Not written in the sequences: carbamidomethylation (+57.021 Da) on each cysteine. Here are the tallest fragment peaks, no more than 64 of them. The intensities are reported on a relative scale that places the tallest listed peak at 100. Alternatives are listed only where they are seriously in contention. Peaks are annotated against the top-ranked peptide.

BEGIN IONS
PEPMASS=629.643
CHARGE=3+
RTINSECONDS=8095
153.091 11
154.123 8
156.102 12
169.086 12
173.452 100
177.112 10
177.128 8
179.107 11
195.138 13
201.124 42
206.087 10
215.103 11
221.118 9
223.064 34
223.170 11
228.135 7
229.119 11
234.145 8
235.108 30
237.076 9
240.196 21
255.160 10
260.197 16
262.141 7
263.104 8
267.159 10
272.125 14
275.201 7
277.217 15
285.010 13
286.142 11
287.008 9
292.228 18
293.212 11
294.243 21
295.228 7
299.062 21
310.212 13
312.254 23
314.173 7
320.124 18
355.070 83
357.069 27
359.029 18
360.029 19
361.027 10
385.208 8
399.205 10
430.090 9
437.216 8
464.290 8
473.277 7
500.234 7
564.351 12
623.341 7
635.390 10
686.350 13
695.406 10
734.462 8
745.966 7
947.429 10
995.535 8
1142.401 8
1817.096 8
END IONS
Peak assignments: a2 = 201.124, b2 = 229.119, y2 = 234.145, b3 = 286.142, b4 = 385.208, b5 = 500.234, y6 = 686.350, y8 = 947.429
Ranked matches:
* DLGVDVVLECTGFFTSK: 90%
Calculated monoisotopic mass: 1885.9132 Da | Bond coverage: 7 of 16 | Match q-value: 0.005 | Order not fixed by the main ion series: D1-L2, V6-E9, C10-T11, G12-T15, S16-K17

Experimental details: Species of origin: Fusobacterium nucleatum subsp. nucleatum ATCC 23726. Sample conditions: strain: ATCC 23726; material: cells; genome: NZ_CP028109.1. The digesting enzyme was trypsin. MS instrument: Orbitrap Fusion | fragmentation: HCD.